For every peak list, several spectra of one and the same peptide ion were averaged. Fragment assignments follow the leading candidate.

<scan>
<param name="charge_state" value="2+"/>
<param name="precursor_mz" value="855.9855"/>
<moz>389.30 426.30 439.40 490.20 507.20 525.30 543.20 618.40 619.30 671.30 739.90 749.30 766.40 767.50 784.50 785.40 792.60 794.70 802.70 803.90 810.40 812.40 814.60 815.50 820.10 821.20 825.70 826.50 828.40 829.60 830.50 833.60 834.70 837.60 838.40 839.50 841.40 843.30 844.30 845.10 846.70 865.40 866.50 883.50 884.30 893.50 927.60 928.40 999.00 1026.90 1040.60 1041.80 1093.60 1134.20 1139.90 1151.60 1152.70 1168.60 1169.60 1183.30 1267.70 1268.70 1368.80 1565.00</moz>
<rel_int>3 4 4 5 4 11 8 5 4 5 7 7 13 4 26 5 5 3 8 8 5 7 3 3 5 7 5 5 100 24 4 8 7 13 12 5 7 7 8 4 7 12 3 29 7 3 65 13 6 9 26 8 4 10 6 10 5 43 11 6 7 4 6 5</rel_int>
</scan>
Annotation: 389.30 [y3 +LEK], 490.20 [y4 +T], 618.40 [y5 +Q], 828.40 [y7 +PI], 927.60 [y8 +V], 1040.60 [y9 +I], 1168.60 [y10 +Q], 1267.70 [y11 +V], 1368.80 [y12 +T], 543.20 [b6], 671.30 [b7 +Q], 784.50 [b8 +I], 883.50 [b9 +V], 1093.60 [b11 +PI], 810.40 [y7-H2O], 1151.60 [y10-NH3], 426.30 [b5-H2O], 525.30 [b6-H2O], 766.40 [b8-H2O], 865.40 [b9-H2O], 785.40 [b8 iso1], 829.60 [y7 iso1], 928.40 [y8 iso1], 1152.70 [y10-NH3 iso1], 1169.60 [y10 iso1], 1268.70 [y11 iso1]
First choice: AGDVTVQIVPIQTLEK
Confidence in the match: 0.99
PTMs: none; Formula: C76H131N19O25; Share of listed intensity explained: 66%; Bond coverage: 9 of 15; Protein match: Putative aminodeoxychorismate lyase (SPBC19G7.02, O42951); Position in protein: 66-81; Order not shown by the fragments: A1-V4, P10-I11, L14-K16

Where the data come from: The sample originates from Schizosaccharomyces pombe. Precursors were fragmented using CID. Low-resolution MS/MS; allow 0.5 m/z on fragment masses.